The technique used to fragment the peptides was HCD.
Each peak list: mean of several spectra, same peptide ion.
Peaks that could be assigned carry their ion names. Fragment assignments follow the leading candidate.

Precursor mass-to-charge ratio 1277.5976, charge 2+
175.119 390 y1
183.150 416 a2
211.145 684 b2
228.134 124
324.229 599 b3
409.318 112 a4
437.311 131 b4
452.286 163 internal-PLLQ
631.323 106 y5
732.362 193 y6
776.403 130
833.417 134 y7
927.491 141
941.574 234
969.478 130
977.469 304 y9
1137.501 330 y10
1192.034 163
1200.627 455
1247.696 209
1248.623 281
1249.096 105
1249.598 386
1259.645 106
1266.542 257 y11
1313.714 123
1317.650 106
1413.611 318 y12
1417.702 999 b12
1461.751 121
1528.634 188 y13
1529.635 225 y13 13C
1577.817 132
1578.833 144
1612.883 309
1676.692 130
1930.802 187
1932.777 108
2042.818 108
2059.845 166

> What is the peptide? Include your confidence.
IPLLQNGT[Acetyl]FDFEC[Carbamidomethyl]GSTTNNVER, probability 99%